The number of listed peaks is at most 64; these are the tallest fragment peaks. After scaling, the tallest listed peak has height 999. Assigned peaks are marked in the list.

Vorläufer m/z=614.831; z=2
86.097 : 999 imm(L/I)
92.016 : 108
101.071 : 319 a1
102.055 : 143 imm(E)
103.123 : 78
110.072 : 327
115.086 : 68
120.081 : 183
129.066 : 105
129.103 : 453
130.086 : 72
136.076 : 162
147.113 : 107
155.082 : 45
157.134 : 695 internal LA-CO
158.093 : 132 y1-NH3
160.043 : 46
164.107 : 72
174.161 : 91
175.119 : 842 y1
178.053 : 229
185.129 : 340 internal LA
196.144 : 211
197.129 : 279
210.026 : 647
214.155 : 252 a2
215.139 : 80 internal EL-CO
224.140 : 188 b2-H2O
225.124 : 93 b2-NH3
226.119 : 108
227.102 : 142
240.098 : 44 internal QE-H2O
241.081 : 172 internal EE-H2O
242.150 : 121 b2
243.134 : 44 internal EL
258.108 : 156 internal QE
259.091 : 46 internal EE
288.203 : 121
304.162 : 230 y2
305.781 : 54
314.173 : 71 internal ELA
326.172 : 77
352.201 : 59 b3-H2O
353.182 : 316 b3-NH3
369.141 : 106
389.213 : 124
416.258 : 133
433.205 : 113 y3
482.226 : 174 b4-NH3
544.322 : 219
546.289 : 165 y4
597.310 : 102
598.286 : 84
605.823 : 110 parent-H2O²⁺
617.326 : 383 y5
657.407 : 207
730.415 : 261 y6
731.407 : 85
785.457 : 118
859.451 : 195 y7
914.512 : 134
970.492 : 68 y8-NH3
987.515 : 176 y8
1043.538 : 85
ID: QLQELALEER
Confidence: confident, 99%
Chemical formula: C52H89N15O19
Calculated monoisotopic mass: 1227.6459 Da
Intensity explained: 57%
Bond coverage: 8 of 9
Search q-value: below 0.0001
Neutral mass: 1227.647 Da
Residues the ladder does not order: Q1-L2

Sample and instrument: For digestion, trypsin was used. Tandem mass spectra were obtained on Q Exactive.